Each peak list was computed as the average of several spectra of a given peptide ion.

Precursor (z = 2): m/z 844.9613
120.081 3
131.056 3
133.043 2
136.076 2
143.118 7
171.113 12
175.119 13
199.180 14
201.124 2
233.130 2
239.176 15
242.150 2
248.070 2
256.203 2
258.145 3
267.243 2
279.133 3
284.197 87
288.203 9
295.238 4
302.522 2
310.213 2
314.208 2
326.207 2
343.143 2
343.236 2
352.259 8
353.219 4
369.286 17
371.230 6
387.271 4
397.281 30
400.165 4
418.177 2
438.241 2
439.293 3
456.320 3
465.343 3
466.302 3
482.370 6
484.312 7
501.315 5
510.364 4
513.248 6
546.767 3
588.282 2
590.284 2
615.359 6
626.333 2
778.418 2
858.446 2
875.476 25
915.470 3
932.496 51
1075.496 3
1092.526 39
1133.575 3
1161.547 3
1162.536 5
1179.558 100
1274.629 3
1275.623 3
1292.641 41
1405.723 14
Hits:
* GLILLSC[Carbamidomethyl]GPYNNVLR - 0.99
Formula: C75H125N21O21S
Share of listed intensity explained: 82%
What each peak is: imm(C(cam)) (133.043), imm(Y) (136.076), a2 (143.118), b2 (171.113), y1 (175.119), LS internal (201.124), SC[Carbamidomethyl] internal (248.070), a3 (256.203), b3 (284.197), y2 (288.203), LLS internal (314.208), a4 (369.286), y3 (387.271), b4 (397.281), LSC[Carbamidomethyl]G internal (418.177), y7++ (438.241), a5 (482.370), y4 (501.315), b5 (510.364), y9++ (546.767), PYNNV internal (588.282), y10++ (590.284), y5 (615.359), y6 (778.418), y7-NH3 (858.446), y7 (875.476), y8-NH3 (915.470), y8 (932.496), y9-NH3 (1075.496), y9 (1092.526), y10-H2O (1161.547), y10-NH3 (1162.536), y10 (1179.558), y11-H2O (1274.629), y11-NH3 (1275.623), y11 (1292.641), y12 (1405.723)

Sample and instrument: Sample origin: Escherichia coli. Tandem mass spectra were obtained by HCD.